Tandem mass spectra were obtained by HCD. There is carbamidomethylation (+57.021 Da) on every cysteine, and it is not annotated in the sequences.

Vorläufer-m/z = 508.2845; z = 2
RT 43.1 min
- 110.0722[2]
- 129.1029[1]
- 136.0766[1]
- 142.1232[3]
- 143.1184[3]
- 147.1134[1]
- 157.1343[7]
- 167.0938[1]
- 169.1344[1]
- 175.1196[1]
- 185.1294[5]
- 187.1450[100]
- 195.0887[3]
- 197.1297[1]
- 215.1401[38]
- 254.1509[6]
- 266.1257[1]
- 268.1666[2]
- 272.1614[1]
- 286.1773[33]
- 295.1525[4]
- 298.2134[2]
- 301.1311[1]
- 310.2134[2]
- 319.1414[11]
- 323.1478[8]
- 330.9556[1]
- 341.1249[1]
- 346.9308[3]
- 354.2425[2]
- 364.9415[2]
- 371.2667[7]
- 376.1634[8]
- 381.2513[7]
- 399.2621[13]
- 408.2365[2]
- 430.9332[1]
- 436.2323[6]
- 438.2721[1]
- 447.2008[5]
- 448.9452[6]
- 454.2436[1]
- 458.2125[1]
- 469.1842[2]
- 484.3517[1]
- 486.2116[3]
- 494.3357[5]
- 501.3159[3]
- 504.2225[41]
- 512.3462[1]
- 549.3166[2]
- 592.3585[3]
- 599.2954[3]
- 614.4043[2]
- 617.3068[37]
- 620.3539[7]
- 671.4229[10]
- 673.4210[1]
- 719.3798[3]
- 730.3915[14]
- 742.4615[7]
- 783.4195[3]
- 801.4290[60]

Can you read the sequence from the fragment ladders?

Precursor m/z = 508.2845, charge = 2+, neutral mass = 1014.554 Da.

For the y series, read from the C-terminus and start from water plus a proton (19.018):
y2 319.1414: +300.1236 = possibly H + Y, or N + W
y3 376.1634: +57.0220 = G
y4 447.2008: +71.0374 = A
y5 504.2225: +57.0217 = G
y6 617.3068: +113.0843 = L/I
y7 730.3915: +113.0847 = L/I
y8 801.4290: +71.0375 = A
Subtracting the last y ion from MH+: 214.13 = possibly L/I + T

b ions, from the N-terminus, starting at a proton (1.007):
b2 215.1401: +214.1328 = possibly L/I + T
b3 286.1773: +71.0372 = A
b4 399.2621: +113.0848 = L/I
b5 512.3462: +113.0841 = L/I

Sequence with mass gaps: {214.1328}ALLGAG{300.1236}. Mass does not tell L from I, so L stands for either.

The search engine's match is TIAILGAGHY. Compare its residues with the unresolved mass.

TI weighs 214.132, for the gap of 214.1328.
HY weighs 300.122, for the gap of 300.1236.
The whole peptide comes to 1014.550 Da, against 1014.554 measured.

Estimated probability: 99%
Peak assignments: 110.0722 [imm H] | 136.0766 [imm Y] | 157.1343 [IA-CO internal] | 167.0938 [GH-CO internal] | 185.1294 [IA internal] | 187.1450 [a2] | 195.0887 [GH internal] | 197.1297 [b2-H2O] | 215.1401 [b2] | 266.1257 [AGH internal] | 268.1666 [b3-H2O] | 286.1773 [b3] | 298.2134 [IAI internal] | 301.1311 [y2-H2O] | 319.1414 [y2] | 323.1478 [GAGH internal] | 371.2667 [a4] | 376.1634 [y3] | 381.2513 [b4-H2O] | 399.2621 [b4] | 447.2008 [y4] | 484.3517 [a5] | 494.3357 [b5-H2O] | 504.2225 [y5] | 512.3462 [b5] | 617.3068 [y6] | 730.3915 [y7] | 801.4290 [y8]